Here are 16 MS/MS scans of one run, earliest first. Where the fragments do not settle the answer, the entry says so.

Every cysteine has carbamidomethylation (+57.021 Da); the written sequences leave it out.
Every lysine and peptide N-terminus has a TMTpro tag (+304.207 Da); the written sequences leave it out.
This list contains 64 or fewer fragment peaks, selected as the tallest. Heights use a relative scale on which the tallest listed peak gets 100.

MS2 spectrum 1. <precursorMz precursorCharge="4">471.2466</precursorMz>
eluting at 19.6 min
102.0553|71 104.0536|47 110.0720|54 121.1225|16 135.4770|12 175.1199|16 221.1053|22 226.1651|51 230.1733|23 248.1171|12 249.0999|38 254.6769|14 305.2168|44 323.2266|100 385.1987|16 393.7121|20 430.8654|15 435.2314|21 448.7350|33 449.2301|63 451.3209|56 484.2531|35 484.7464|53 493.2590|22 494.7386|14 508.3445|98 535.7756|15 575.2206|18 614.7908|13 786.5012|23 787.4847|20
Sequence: QHESQAMEEGK (0.95)
Modifications: only the fixed ones
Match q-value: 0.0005
Identified fragments:
102.0553|71 [imm E] 104.0536|47 [imm M] 110.0720|54 [imm H] 121.1225|16 [?] 135.4770|12 [?] 175.1199|16 [?] 221.1053|22 [?] 226.1651|51 [y1++] 230.1733|23 [?] 248.1171|12 [?] 249.0999|38 [?] 254.6769|14 [y2++] 305.2168|44 [tag ion] 323.2266|100 [?] 385.1987|16 [b4-NH3++] 393.7121|20 [b4++] 430.8654|15 [?] 435.2314|21 [?] 448.7350|33 [b5-H2O++] 449.2301|63 [y5++] 451.3209|56 [y1+] 484.2531|35 [b6-H2O++] 484.7464|53 [y6++] 493.2590|22 [b6++] 494.7386|14 [?] 508.3445|98 [y2+] 535.7756|15 [?] 575.2206|18 [?] 614.7908|13 [b8-NH3++] 786.5012|23 [?] 787.4847|20 [?]

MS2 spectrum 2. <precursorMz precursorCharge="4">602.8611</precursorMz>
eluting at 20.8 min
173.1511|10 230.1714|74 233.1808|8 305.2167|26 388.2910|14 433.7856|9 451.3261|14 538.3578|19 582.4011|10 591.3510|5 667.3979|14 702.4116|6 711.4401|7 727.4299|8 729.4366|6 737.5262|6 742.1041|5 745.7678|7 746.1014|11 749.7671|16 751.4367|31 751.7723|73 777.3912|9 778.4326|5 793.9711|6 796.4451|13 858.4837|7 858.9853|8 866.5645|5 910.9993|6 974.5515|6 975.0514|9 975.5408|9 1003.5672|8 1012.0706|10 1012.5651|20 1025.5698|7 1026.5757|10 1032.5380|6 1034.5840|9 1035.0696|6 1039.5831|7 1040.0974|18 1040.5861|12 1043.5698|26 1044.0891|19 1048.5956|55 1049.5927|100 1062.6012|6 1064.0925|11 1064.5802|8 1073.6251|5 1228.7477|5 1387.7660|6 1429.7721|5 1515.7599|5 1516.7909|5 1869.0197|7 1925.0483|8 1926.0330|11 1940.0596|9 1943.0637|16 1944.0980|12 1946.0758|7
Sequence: KEGQEKEESK (0.90)
Modifications: only the fixed ones
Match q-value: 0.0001
Identified fragments:
173.1511|10 [?] 230.1714|74 [?] 233.1808|8 [?] 305.2167|26 [tag ion] 388.2910|14 [?] 433.7856|9 [b2++] 451.3261|14 [y1+] 538.3578|19 [y2+] 582.4011|10 [?] 591.3510|5 [?] 667.3979|14 [y3+] 702.4116|6 [?] 711.4401|7 [?] 727.4299|8 [?] 729.4366|6 [?] 737.5262|6 [b1+] 742.1041|5 [?] 745.7678|7 [?] 746.1014|11 [?] 749.7671|16 [?] 751.4367|31 [?] 751.7723|73 [?] 777.3912|9 [?] 778.4326|5 [y4-H2O+] 793.9711|6 [?] 796.4451|13 [y4+] 858.4837|7 [?] 858.9853|8 [?] 866.5645|5 [b2+] 910.9993|6 [?] 974.5515|6 [?] 975.0514|9 [?] 975.5408|9 [?] 1003.5672|8 [?] 1012.0706|10 [?] 1012.5651|20 [?] 1025.5698|7 [?] 1026.5757|10 [?] 1032.5380|6 [?] 1034.5840|9 [?] 1035.0696|6 [?] 1039.5831|7 [?] 1040.0974|18 [?] 1040.5861|12 [?] 1043.5698|26 [?] 1044.0891|19 [?] 1048.5956|55 [?] 1049.5927|100 [?] 1062.6012|6 [?] 1064.0925|11 [?] 1064.5802|8 [?] 1073.6251|5 [?] 1228.7477|5 [y5+] 1387.7660|6 [?] 1429.7721|5 [?] 1515.7599|5 [?] 1516.7909|5 [?] 1869.0197|7 [?] 1925.0483|8 [?] 1926.0330|11 [?] 1940.0596|9 [?] 1943.0637|16 [?] 1944.0980|12 [?] 1946.0758|7 [?]

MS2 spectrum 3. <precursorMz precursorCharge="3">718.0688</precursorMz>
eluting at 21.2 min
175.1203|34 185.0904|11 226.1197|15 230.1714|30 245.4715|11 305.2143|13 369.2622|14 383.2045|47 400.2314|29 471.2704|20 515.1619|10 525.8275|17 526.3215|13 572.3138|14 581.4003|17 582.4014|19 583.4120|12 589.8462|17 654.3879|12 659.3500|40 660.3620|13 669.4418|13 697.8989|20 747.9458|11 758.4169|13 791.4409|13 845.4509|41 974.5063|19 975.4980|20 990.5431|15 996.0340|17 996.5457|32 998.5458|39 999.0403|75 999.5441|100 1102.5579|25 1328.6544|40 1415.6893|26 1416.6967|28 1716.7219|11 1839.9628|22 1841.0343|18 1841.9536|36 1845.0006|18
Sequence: KSPEQESVSTAPQR (0.99)
Modifications: only the fixed ones
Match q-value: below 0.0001
Identified fragments:
175.1203|34 [y1+] 185.0904|11 [?] 226.1197|15 [int PQ] 230.1714|30 [?] 245.4715|11 [?] 305.2143|13 [tag ion] 369.2622|14 [b1++] 383.2045|47 [y3-NH3+] 400.2314|29 [y3+] 471.2704|20 [y4+] 515.1619|10 [?] 525.8275|17 [b4++] 526.3215|13 [?] 572.3138|14 [y5+] 581.4003|17 [?] 582.4014|19 [?] 583.4120|12 [?] 589.8462|17 [b5++] 654.3879|12 [b6++] 659.3500|40 [y6+] 660.3620|13 [?] 669.4418|13 [?] 697.8989|20 [b7++] 747.9458|11 [?] 758.4169|13 [y7+] 791.4409|13 [?] 845.4509|41 [y8+] 974.5063|19 [y9+] 975.4980|20 [?] 990.5431|15 [?] 996.0340|17 [?] 996.5457|32 [?] 998.5458|39 [?] 999.0403|75 [?] 999.5441|100 [?] 1102.5579|25 [y10+] 1328.6544|40 [y12+] 1415.6893|26 [y13+] 1416.6967|28 [y13+ iso1] 1716.7219|11 [?] 1839.9628|22 [?] 1841.0343|18 [?] 1841.9536|36 [?] 1845.0006|18 [?]

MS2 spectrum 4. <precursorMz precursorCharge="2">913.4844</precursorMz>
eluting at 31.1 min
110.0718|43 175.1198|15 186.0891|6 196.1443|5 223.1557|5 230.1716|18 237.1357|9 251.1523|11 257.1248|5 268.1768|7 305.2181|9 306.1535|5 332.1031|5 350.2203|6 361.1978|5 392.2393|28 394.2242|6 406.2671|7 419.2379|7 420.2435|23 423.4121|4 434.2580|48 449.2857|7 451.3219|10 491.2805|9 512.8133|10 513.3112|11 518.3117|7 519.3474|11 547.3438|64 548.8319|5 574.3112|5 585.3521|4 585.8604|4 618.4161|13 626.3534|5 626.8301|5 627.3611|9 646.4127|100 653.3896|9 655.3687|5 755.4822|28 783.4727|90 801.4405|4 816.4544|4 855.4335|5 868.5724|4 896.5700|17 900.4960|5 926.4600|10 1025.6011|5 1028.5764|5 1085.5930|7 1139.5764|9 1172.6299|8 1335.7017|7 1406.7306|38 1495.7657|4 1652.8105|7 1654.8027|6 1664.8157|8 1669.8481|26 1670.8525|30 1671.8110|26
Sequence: DAYSGGAVNLYHVR (0.99)
Modifications: only the fixed ones
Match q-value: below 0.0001
Identified fragments:
110.0718|43 [imm H] 175.1198|15 [y1+] 186.0891|6 [int GGA] 196.1443|5 [?] 223.1557|5 [?] 230.1716|18 [?] 237.1357|9 [?] 251.1523|11 [?] 257.1248|5 [?] 268.1768|7 [?] 305.2181|9 [tag ion] 306.1535|5 [?] 332.1031|5 [?] 350.2203|6 [?] 361.1978|5 [?] 392.2393|28 [?] 394.2242|6 [y3-NH3+] 406.2671|7 [?] 419.2379|7 [?] 420.2435|23 [b1+] 423.4121|4 [?] 434.2580|48 [?] 449.2857|7 [?] 451.3219|10 [?] 491.2805|9 [b2+] 512.8133|10 [?] 513.3112|11 [?] 518.3117|7 [?] 519.3474|11 [?] 547.3438|64 [?] 548.8319|5 [?] 574.3112|5 [y4+] 585.3521|4 [?] 585.8604|4 [?] 618.4161|13 [?] 626.3534|5 [a3+] 626.8301|5 [?] 627.3611|9 [?] 646.4127|100 [?] 653.3896|9 [?] 655.3687|5 [?] 755.4822|28 [?] 783.4727|90 [?] 801.4405|4 [y6+] 816.4544|4 [?] 855.4335|5 [b6+] 868.5724|4 [?] 896.5700|17 [?] 900.4960|5 [y7+] 926.4600|10 [b7+] 1025.6011|5 [?] 1028.5764|5 [y9+] 1085.5930|7 [y10+] 1139.5764|9 [b9+] 1172.6299|8 [y11+] 1335.7017|7 [y12+] 1406.7306|38 [y13+] 1495.7657|4 [?] 1652.8105|7 [?] 1654.8027|6 [?] 1664.8157|8 [?] 1669.8481|26 [?] 1670.8525|30 [?] 1671.8110|26 [?]

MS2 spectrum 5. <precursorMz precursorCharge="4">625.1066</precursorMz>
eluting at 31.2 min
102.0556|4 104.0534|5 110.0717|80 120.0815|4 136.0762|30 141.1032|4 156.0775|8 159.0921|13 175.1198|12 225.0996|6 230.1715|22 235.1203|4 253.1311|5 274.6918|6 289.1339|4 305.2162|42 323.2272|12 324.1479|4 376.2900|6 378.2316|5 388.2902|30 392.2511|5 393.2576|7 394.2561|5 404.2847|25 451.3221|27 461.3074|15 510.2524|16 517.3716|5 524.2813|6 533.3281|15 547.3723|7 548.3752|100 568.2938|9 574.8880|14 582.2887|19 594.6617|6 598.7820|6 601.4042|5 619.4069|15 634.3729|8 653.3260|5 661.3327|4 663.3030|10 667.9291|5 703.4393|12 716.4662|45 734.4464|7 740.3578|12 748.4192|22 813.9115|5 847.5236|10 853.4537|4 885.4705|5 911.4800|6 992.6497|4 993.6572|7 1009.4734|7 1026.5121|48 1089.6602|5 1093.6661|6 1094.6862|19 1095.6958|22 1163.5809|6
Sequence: VETNYDHWKPAPK (0.99)
Modifications: only the fixed ones
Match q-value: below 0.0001
Identified fragments:
102.0556|4 [imm E] 104.0534|5 [?] 110.0717|80 [imm H] 120.0815|4 [?] 136.0762|30 [imm Y] 141.1032|4 [?] 156.0775|8 [?] 159.0921|13 [imm W] 175.1198|12 [?] 225.0996|6 [?] 230.1715|22 [?] 235.1203|4 [?] 253.1311|5 [?] 274.6918|6 [y2++] 289.1339|4 [?] 305.2162|42 [tag ion] 323.2272|12 [?] 324.1479|4 [int HW] 376.2900|6 [a1+] 378.2316|5 [?] 388.2902|30 [?] 392.2511|5 [?] 393.2576|7 [?] 394.2561|5 [?] 404.2847|25 [b1+] 451.3221|27 [y1+] 461.3074|15 [?] 510.2524|16 [?] 517.3716|5 [?] 524.2813|6 [?] 533.3281|15 [b2+] 547.3723|7 [?] 548.3752|100 [y2+] 568.2938|9 [?] 574.8880|14 [y5++] 582.2887|19 [b7++] 594.6617|6 [b9+++] 598.7820|6 [?] 601.4042|5 [y3-H2O+] 619.4069|15 [y3+] 634.3729|8 [b3+] 653.3260|5 [?] 661.3327|4 [?] 663.3030|10 [?] 667.9291|5 [y6++] 703.4393|12 [?] 716.4662|45 [y4+] 734.4464|7 [?] 740.3578|12 [?] 748.4192|22 [b4+] 813.9115|5 [?] 847.5236|10 [?] 853.4537|4 [?] 885.4705|5 [?] 911.4800|6 [b5+] 992.6497|4 [?] 993.6572|7 [?] 1009.4734|7 [?] 1026.5121|48 [b6+] 1089.6602|5 [?] 1093.6661|6 [?] 1094.6862|19 [?] 1095.6958|22 [?] 1163.5809|6 [b7+]

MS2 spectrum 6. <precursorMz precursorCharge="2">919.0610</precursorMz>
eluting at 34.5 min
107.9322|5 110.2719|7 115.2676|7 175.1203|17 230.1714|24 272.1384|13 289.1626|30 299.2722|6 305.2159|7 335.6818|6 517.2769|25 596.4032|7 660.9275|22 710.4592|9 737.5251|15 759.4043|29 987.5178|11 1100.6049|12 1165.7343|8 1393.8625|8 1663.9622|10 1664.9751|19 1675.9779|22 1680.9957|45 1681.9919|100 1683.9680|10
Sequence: KIVELEVENR (0.99)
Modifications: only the fixed ones
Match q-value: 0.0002
Identified fragments:
107.9322|5 [?] 110.2719|7 [?] 115.2676|7 [?] 175.1203|17 [y1+] 230.1714|24 [?] 272.1384|13 [y2-NH3+] 289.1626|30 [y2+] 299.2722|6 [?] 305.2159|7 [tag ion] 335.6818|6 [?] 517.2769|25 [y4+] 596.4032|7 [b5++] 660.9275|22 [b6++] 710.4592|9 [b7++] 737.5251|15 [b1+] 759.4043|29 [y6+] 987.5178|11 [y8+] 1100.6049|12 [y9+] 1165.7343|8 [?] 1393.8625|8 [?] 1663.9622|10 [?] 1664.9751|19 [?] 1675.9779|22 [?] 1680.9957|45 [?] 1681.9919|100 [?] 1683.9680|10 [?]

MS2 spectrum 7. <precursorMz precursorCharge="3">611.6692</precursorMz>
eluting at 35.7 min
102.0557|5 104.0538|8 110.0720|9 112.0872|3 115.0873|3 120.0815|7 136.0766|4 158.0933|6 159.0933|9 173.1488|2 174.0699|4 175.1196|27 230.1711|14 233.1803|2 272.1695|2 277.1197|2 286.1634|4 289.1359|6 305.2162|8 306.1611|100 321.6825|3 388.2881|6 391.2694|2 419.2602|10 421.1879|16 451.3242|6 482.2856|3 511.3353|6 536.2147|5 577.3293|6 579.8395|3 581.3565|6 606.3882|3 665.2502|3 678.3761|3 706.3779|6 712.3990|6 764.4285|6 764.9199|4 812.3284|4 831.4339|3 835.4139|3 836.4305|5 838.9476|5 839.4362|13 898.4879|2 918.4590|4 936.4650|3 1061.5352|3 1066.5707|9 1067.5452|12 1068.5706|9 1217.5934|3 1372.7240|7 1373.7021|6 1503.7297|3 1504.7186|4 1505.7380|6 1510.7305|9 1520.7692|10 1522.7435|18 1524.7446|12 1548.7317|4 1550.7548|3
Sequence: NLGKFEDDMR (0.99)
Modifications: only the fixed ones
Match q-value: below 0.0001
Identified fragments:
102.0557|5 [imm E] 104.0538|8 [imm M] 110.0720|9 [?] 112.0872|3 [imm R-NH3] 115.0873|3 [?] 120.0815|7 [imm F] 136.0766|4 [?] 158.0933|6 [y1-NH3+] 159.0933|9 [?] 173.1488|2 [?] 174.0699|4 [?] 175.1196|27 [y1+] 230.1711|14 [?] 233.1803|2 [?] 272.1695|2 [?] 277.1197|2 [int FE] 286.1634|4 [?] 289.1359|6 [y2-NH3+] 305.2162|8 [tag ion] 306.1611|100 [y2+] 321.6825|3 [?] 388.2881|6 [?] 391.2694|2 [a1+] 419.2602|10 [b1+] 421.1879|16 [y3+] 451.3242|6 [?] 482.2856|3 [?] 511.3353|6 [b4++] 536.2147|5 [y4+] 577.3293|6 [?] 579.8395|3 [?] 581.3565|6 [?] 606.3882|3 [?] 665.2502|3 [y5+] 678.3761|3 [?] 706.3779|6 [?] 712.3990|6 [?] 764.4285|6 [b8++] 764.9199|4 [?] 812.3284|4 [y6+] 831.4339|3 [?] 835.4139|3 [?] 836.4305|5 [?] 838.9476|5 [?] 839.4362|13 [?] 898.4879|2 [?] 918.4590|4 [?] 936.4650|3 [?] 1061.5352|3 [?] 1066.5707|9 [?] 1067.5452|12 [?] 1068.5706|9 [?] 1217.5934|3 [?] 1372.7240|7 [?] 1373.7021|6 [?] 1503.7297|3 [?] 1504.7186|4 [?] 1505.7380|6 [?] 1510.7305|9 [?] 1520.7692|10 [?] 1522.7435|18 [?] 1524.7446|12 [?] 1548.7317|4 [?] 1550.7548|3 [?]
Likely co-fragmented peptide: NSAEETWMVIHGR, charge 3, m/z 611.98; its peaks: 482.2856 = y4+, 577.3293 = b3+, 581.3565 = y5+, 712.3990 = y6+, 835.4139 = b5+, 936.4650 = b6+

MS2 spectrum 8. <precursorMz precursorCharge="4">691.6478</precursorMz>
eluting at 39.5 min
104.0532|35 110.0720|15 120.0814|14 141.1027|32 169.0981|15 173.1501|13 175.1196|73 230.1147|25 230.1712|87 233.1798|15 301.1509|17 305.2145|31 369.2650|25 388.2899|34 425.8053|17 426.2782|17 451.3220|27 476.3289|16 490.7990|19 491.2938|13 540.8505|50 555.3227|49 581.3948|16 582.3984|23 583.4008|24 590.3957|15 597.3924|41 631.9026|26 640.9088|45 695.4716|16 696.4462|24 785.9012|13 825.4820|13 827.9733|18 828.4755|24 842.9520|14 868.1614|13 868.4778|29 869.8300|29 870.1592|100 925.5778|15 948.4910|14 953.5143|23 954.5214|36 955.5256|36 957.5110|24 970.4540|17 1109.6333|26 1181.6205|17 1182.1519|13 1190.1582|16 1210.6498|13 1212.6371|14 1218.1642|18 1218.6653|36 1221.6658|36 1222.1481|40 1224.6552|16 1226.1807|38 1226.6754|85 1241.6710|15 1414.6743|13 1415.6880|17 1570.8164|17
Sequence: KLTELSMQDEELMKR (0.99)
Modifications: only the fixed ones
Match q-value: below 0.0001
Identified fragments:
104.0532|35 [imm M] 110.0720|15 [?] 120.0814|14 [?] 141.1027|32 [?] 169.0981|15 [?] 173.1501|13 [?] 175.1196|73 [y1+] 230.1147|25 [?] 230.1712|87 [?] 233.1798|15 [?] 301.1509|17 [?] 305.2145|31 [tag ion] 369.2650|25 [b1++] 388.2899|34 [?] 425.8053|17 [b2++] 426.2782|17 [y4++] 451.3220|27 [?] 476.3289|16 [b3++] 490.7990|19 [y5++] 491.2938|13 [?] 540.8505|50 [b4++] 555.3227|49 [y6++] 581.3948|16 [?] 582.3984|23 [?] 583.4008|24 [?] 590.3957|15 [y2-NH3+] 597.3924|41 [b5++] 631.9026|26 [b6-H2O++] 640.9088|45 [b6++] 695.4716|16 [?] 696.4462|24 [?] 785.9012|13 [y10++] 825.4820|13 [?] 827.9733|18 [b9++] 828.4755|24 [b9++ iso1] 842.9520|14 [?] 868.1614|13 [?] 868.4778|29 [?] 869.8300|29 [?] 870.1592|100 [?] 925.5778|15 [?] 948.4910|14 [?] 953.5143|23 [?] 954.5214|36 [?] 955.5256|36 [?] 957.5110|24 [?] 970.4540|17 [?] 1109.6333|26 [y6+] 1181.6205|17 [?] 1182.1519|13 [?] 1190.1582|16 [?] 1210.6498|13 [?] 1212.6371|14 [?] 1218.1642|18 [?] 1218.6653|36 [?] 1221.6658|36 [?] 1222.1481|40 [?] 1224.6552|16 [y7+] 1226.1807|38 [?] 1226.6754|85 [?] 1241.6710|15 [?] 1414.6743|13 [?] 1415.6880|17 [?] 1570.8164|17 [?]

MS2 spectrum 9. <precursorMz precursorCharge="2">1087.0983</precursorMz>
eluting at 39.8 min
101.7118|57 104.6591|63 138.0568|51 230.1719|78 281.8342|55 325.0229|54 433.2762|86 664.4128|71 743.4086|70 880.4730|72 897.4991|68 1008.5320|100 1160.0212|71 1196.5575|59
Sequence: QYFHQLQEMNVK (0.90)
Modifications: only the fixed ones
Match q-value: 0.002
Identified fragments:
101.7118|57 [?] 104.6591|63 [?] 138.0568|51 [?] 230.1719|78 [?] 281.8342|55 [?] 325.0229|54 [?] 433.2762|86 [b1+] 664.4128|71 [?] 743.4086|70 [b3+] 880.4730|72 [b4+] 897.4991|68 [?] 1008.5320|100 [b5+] 1160.0212|71 [?] 1196.5575|59 [?]

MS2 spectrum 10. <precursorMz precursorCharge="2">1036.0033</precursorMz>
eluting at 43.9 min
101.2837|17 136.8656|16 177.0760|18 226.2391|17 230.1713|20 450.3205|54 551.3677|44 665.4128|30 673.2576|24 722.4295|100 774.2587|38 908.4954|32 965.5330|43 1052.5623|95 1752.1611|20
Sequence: CFCM[Oxidation]TDDRVDK (0.60)
Identified fragments:
101.2837|17 [?] 136.8656|16 [?] 177.0760|18 [?] 226.2391|17 [?] 230.1713|20 [?] 450.3205|54 [?] 551.3677|44 [?] 665.4128|30 [y3+] 673.2576|24 [?] 722.4295|100 [?] 774.2587|38 [?] 908.4954|32 [?] 965.5330|43 [?] 1052.5623|95 [?] 1752.1611|20 [?]

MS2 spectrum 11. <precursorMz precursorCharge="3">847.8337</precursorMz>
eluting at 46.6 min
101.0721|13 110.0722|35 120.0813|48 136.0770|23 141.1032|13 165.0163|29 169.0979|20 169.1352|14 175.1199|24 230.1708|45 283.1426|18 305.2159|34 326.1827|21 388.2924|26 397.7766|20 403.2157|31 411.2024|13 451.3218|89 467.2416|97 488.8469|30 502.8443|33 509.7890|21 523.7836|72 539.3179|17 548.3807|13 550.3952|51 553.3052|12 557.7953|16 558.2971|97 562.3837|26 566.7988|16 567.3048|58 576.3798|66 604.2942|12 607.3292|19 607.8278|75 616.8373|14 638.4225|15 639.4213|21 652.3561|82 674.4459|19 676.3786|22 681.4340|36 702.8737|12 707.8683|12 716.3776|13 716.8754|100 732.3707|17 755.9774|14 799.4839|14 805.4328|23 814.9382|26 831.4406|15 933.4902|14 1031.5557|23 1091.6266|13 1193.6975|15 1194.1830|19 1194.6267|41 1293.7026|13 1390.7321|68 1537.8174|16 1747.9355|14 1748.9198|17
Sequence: GKPIFPVYSLVQSSSPAR (0.99)
Modifications: only the fixed ones
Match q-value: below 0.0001
Identified fragments:
101.0721|13 [imm Q] 110.0722|35 [?] 120.0813|48 [imm F] 136.0770|23 [imm Y] 141.1032|13 [?] 165.0163|29 [?] 169.0979|20 [?] 169.1352|14 [?] 175.1199|24 [y1+] 230.1708|45 [?] 283.1426|18 [?] 305.2159|34 [tag ion] 326.1827|21 [y3-NH3+] 388.2924|26 [?] 397.7766|20 [b2++] 403.2157|31 [?] 411.2024|13 [?] 451.3218|89 [?] 467.2416|97 [?] 488.8469|30 [?] 502.8443|33 [b4++] 509.7890|21 [?] 523.7836|72 [?] 539.3179|17 [?] 548.3807|13 [?] 550.3952|51 [?] 553.3052|12 [?] 557.7953|16 [?] 558.2971|97 [?] 562.3837|26 [?] 566.7988|16 [?] 567.3048|58 [?] 576.3798|66 [b5++] 604.2942|12 [?] 607.3292|19 [?] 607.8278|75 [?] 616.8373|14 [?] 638.4225|15 [?] 639.4213|21 [?] 652.3561|82 [?] 674.4459|19 [b7++] 676.3786|22 [?] 681.4340|36 [?] 702.8737|12 [?] 707.8683|12 [?] 716.3776|13 [?] 716.8754|100 [?] 732.3707|17 [y7+] 755.9774|14 [b8++] 799.4839|14 [b9++] 805.4328|23 [?] 814.9382|26 [?] 831.4406|15 [y8+] 933.4902|14 [?] 1031.5557|23 [y10+] 1091.6266|13 [b15-NH3++] 1193.6975|15 [?] 1194.1830|19 [?] 1194.6267|41 [y11+] 1293.7026|13 [y12+] 1390.7321|68 [y13+] 1537.8174|16 [y14+] 1747.9355|14 [y16+] 1748.9198|17 [?]

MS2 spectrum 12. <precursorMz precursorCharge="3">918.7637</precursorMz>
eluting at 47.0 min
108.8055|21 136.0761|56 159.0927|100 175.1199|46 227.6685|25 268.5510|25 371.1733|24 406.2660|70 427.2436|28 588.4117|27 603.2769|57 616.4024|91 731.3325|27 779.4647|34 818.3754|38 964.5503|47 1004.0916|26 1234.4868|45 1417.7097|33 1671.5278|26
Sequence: TPLYGQPSWWGEDDSGAPSEDR (0.90)
Modifications: only the fixed ones
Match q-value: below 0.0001
Identified fragments:
108.8055|21 [?] 136.0761|56 [imm Y] 159.0927|100 [imm W] 175.1199|46 [y1+] 227.6685|25 [?] 268.5510|25 [?] 371.1733|24 [int PSW] 406.2660|70 [b1+] 427.2436|28 [?] 588.4117|27 [a3+] 603.2769|57 [y5+] 616.4024|91 [b3+] 731.3325|27 [y7+] 779.4647|34 [b4+] 818.3754|38 [y8+] 964.5503|47 [b6+] 1004.0916|26 [?] 1234.4868|45 [y12+] 1417.7097|33 [?] 1671.5278|26 [?]

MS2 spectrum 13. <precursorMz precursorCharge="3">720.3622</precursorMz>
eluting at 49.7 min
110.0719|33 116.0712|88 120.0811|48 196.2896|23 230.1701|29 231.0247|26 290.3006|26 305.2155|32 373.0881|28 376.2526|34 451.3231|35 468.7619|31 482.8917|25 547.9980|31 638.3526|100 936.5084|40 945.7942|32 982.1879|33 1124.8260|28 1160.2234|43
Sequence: AFDLQGVFPHSCPGPEP (0.90)
Modifications: only the fixed ones
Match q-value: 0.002
Identified fragments:
110.0719|33 [imm H] 116.0712|88 [y1+] 120.0811|48 [imm F] 196.2896|23 [?] 230.1701|29 [?] 231.0247|26 [?] 290.3006|26 [?] 305.2155|32 [tag ion] 373.0881|28 [?] 376.2526|34 [b1+] 451.3231|35 [?] 468.7619|31 [?] 482.8917|25 [?] 547.9980|31 [?] 638.3526|100 [b3+] 936.5084|40 [b6+] 945.7942|32 [?] 982.1879|33 [?] 1124.8260|28 [?] 1160.2234|43 [?]

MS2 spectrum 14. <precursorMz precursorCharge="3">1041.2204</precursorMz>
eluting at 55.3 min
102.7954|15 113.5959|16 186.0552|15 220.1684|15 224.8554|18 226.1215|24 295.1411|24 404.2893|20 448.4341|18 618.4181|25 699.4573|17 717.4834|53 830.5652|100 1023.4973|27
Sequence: VLTVIPQSVEEIGDTNVQYSNLQDR (0.60)
Identified fragments:
102.7954|15 [?] 113.5959|16 [?] 186.0552|15 [?] 220.1684|15 [?] 224.8554|18 [?] 226.1215|24 [int PQ] 295.1411|24 [?] 404.2893|20 [b1+] 448.4341|18 [?] 618.4181|25 [b3+] 699.4573|17 [?] 717.4834|53 [b4+] 830.5652|100 [b5+] 1023.4973|27 [y8+]

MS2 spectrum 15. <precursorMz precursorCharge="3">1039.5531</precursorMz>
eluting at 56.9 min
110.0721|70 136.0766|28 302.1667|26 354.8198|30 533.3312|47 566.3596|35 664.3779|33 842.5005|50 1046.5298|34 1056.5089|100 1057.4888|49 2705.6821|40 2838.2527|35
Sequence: LDMNYDLLLDHSEINAIYLDK (0.60)
Identified fragments:
110.0721|70 [imm H] 136.0766|28 [imm Y] 302.1667|26 [?] 354.8198|30 [?] 533.3312|47 [b2+] 566.3596|35 [?] 664.3779|33 [b3+] 842.5005|50 [y4+] 1046.5298|34 [?] 1056.5089|100 [b6+] 1057.4888|49 [?] 2705.6821|40 [?] 2838.2527|35 [?]

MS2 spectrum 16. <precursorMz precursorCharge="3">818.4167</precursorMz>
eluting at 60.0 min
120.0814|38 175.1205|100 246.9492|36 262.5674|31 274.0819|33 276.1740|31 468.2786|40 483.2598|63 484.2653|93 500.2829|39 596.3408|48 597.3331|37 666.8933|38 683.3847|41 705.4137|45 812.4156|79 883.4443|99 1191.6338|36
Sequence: YQSEAIEMMDQIIHWVR (0.90)
Modifications: only the fixed ones
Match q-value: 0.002
Identified fragments:
120.0814|38 [?] 175.1205|100 [y1+] 246.9492|36 [?] 262.5674|31 [?] 274.0819|33 [?] 276.1740|31 [?] 468.2786|40 [b1+] 483.2598|63 [?] 484.2653|93 [?] 500.2829|39 [?] 596.3408|48 [b2+] 597.3331|37 [y4+] 666.8933|38 [?] 683.3847|41 [b3+] 705.4137|45 [?] 812.4156|79 [b4+] 883.4443|99 [b5+] 1191.6338|36 [?]

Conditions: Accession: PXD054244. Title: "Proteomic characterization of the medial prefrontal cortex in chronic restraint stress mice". The material is from Mus musculus. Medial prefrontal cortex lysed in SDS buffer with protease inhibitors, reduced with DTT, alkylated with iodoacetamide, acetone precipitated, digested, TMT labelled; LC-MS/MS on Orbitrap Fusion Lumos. Experimental condition: material: medial prefrontal cortex. enzyme=trypsin. The experiment used Orbitrap Fusion Lumos as its mass spectrometer.